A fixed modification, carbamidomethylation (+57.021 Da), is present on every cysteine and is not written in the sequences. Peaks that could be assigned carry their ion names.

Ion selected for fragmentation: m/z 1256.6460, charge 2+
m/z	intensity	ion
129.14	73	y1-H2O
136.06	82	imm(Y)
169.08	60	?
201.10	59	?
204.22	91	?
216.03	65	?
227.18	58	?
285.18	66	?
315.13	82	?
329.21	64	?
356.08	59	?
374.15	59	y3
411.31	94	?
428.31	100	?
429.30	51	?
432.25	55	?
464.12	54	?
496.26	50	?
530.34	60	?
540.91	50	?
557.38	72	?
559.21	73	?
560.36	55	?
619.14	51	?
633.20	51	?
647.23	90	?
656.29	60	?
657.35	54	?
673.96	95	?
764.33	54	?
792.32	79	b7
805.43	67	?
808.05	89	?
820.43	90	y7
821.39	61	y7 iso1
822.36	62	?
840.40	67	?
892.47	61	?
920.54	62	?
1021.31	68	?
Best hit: LAEGEEYTVGQSISVELFADVKK, probability 0.60; else anything else, probability 0.40

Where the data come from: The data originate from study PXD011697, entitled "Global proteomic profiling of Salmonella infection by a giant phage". The specimen is from Salmonella phage SPN3US. Experimental condition: material: cells; medium: M9CA medium with glucose. Cleavage enzyme: trypsin. MS instrument: Orbitrap Fusion Lumos. Fragment tolerance: 0.5 m/z.